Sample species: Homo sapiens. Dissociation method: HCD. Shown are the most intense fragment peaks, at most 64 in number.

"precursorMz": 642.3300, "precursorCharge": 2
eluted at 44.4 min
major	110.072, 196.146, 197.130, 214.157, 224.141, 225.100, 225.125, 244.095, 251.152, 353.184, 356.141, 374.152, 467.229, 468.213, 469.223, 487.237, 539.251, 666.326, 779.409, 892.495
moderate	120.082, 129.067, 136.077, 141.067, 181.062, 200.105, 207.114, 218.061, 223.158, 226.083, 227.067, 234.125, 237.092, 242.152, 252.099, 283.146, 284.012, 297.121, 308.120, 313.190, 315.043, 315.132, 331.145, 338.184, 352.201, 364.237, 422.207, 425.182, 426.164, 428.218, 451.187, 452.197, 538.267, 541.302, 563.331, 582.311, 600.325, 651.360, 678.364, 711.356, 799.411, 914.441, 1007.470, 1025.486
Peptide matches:
#1 QLQDAQILHSM	99%
Chemical formula: C54H90N16O18S
Intensity explained: 70%
From protein: tRNA wybutosine-synthesizing protein 3 homolog (TYW3, Q6IPR3)
Position in protein: 111-121
Fragment annotation: 237.092: y2, 374.152: y3, 487.237: y4, 600.325: y5, 799.411: y7, 914.441: y8, 242.152: b2, 356.141: y3-H2O, 469.223: y4-H2O, 582.311: y5-H2O, 711.356: y6-NH3, 1025.486: y9-NH3, 224.141: b2-H2O, 225.125: b2-NH3, 352.201: b3-H2O, 353.184: b3-NH3, 467.229: b4-H2O, 468.213: b4-NH3, 538.267: b5-H2O, 539.251: b5-NH3, 666.326: b6-H2O, 779.409: b7-H2O, 892.495: b8-H2O, 214.157: a2, 200.105: int. AQ, 223.158: int. LH-CO, 225.100: int. HS, 244.095: int. QD, 251.152: int. LH, 313.190: int. AQI, 315.132: int. QDA, 338.184: int. LHS, 364.237: int. ILH, 428.218: int. LQDA, 110.072: immonium H